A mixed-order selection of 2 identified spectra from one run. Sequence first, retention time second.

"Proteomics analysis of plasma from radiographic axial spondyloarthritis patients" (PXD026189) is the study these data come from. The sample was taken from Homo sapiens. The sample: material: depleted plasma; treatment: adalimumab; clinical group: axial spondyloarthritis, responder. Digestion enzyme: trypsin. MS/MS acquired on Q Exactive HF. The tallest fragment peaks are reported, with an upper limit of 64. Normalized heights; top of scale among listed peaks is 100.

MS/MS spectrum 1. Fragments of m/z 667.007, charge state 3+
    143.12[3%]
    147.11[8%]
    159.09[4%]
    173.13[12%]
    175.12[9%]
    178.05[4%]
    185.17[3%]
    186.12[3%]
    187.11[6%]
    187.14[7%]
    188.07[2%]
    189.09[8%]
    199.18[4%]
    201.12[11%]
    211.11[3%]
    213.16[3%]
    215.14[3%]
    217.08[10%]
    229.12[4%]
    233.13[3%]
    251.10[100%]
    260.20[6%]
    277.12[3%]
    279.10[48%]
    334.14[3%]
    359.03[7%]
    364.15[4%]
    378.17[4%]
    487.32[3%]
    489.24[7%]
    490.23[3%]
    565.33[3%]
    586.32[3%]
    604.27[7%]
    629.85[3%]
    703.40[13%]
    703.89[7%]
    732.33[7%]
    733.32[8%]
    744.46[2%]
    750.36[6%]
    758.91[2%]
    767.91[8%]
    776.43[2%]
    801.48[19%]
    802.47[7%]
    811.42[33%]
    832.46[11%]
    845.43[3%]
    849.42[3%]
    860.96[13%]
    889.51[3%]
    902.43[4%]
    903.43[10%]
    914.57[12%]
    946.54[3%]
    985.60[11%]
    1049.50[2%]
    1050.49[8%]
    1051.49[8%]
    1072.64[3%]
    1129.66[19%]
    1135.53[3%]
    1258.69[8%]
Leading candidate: DYVSQ(deam)FEGSALGKQ(deam)LNLK
Conf.: good, 90%
Runners-up: DYVSQ(deam)FEGSALGKQLN(deam)LK [speculative, 5%]
Fragment matches (first sequence): 147.11 [y1] | 186.12 [int(GK)] | 187.11 [int(VS)] | 189.09 [int(SQ(deam)-CO)] | 217.08 [int(SQ(deam))] | 251.10 [a2] | 260.20 [y2] | 277.12 [int(Q(deam)F)] | 279.10 [b2] | 334.14 [int(FEG)] | 364.15 [int(SQ(deam)F)] | 378.17 [b3] | 487.32 [y4] | 565.33 [y11²⁺] | 629.85 [y12²⁺] | 703.40 [y13²⁺] | 744.46 [y6] | 758.91 [y14-H2O²⁺] | 767.91 [y14²⁺] | 801.48 [y7] | 811.42 [y15²⁺] | 860.96 [y16²⁺] | 914.57 [y8] | 985.60 [y9] | 1072.64 [y10] | 1129.66 [y11] | 1258.69 [y12]
RT (min): 80.5

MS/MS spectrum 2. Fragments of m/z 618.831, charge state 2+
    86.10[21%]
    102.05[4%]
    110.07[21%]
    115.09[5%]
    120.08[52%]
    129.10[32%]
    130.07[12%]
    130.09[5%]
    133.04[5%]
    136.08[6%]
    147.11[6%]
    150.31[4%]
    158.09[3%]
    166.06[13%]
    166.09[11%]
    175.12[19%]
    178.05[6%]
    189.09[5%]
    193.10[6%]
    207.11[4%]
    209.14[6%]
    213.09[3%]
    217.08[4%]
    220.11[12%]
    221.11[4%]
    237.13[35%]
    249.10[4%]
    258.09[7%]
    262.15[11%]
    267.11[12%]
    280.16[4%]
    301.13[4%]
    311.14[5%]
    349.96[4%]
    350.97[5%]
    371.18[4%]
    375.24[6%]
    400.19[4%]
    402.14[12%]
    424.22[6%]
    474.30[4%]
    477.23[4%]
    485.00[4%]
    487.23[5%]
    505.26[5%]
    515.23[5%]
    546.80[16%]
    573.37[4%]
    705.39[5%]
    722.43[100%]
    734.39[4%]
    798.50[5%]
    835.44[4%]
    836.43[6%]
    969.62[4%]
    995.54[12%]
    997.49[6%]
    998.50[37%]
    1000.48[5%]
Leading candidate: SGPC(cam)LPHLLSR
Conf.: firm, 99%
Fragment matches: 86.10 [immonium L/I] | 110.07 [immonium H] | 133.04 [immonium C(cam)] | 158.09 [y1-NH3] | 175.12 [y1] | 262.15 [y2] | 371.18 [int(PC(cam)L)] | 375.24 [y3] | 402.14 [b4] | 487.23 [a5] | 515.23 [b5] | 546.80 [y9²⁺] | 722.43 [y6] | 995.54 [y8]
RT (min): 46.9